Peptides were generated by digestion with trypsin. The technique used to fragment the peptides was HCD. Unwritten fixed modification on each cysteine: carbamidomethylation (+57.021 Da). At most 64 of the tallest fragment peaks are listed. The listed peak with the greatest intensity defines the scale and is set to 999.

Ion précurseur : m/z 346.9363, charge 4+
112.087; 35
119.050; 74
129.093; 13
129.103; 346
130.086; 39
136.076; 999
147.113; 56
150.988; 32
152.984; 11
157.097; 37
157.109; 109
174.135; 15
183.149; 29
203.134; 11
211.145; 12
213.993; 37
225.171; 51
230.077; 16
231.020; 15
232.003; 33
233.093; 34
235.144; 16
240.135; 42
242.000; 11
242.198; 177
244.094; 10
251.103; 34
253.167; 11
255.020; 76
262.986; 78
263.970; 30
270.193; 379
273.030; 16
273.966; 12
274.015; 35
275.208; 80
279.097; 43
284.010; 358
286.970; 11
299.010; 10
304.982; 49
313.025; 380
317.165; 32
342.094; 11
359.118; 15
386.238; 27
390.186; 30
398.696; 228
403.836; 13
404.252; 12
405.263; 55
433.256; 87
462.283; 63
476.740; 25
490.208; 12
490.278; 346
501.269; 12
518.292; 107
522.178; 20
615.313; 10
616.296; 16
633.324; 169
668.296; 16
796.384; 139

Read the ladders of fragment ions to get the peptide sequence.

The neutral mass of the precursor (m/z 346.9363, 4+) is 1383.716 Da.

y fragments, read from the C-terminus, starting with one water and one proton (19.018):
y1 147.113: +128.095 = K
y2 275.208: +128.095 = K
y3 404.252: +129.044 = E
y4 518.292: +114.040 = N
y5 633.324: +115.032 = D
y6 796.384: +163.060 = Y
Remainder from the last y ion to MH+: 588.34 = a gap (residues unknown)

b series, N-terminal end first, starting from the mass of a proton (1.007):
b2 270.193: +269.186 = tentatively L/I + R, order unknown
b3 433.256: +163.063 = Y
b4 490.278: +57.022 = G

Joining the ladders at b 490.278 and y 796.384: 99.07 = V

The steps fix [269.186 Da]YGVYDNEKK, where a mass stands for residues that they leave open.

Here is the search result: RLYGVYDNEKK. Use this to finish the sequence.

269.186: RL, 269.185 by calculation
Calculated mass 1383.715 Da; observed 1383.716 Da.

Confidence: 0.99
Labelled peaks: R-NH3 immonium (112.087), y1-H2O (129.103), y1-NH3 (130.086), Y immonium (136.076), y1 (147.113), internal GV (157.097), internal DN (230.077), a2 (242.198), internal NE (244.094), internal YD-CO (251.103), b2-NH3 (253.167), b2 (270.193), y2 (275.208), internal YD (279.097), y5^2 (317.165), internal DNE (359.118), y3-H2O (386.238), y6-NH3^2 (390.186), y6^2 (398.696), y3 (404.252), a3 (405.263), b3 (433.256), a4 (462.283), y8^2 (476.740), b4 (490.278), y4-NH3 (501.269), y4 (518.292), y5-H2O (615.313), y5-NH3 (616.296), y5 (633.324), y6 (796.384)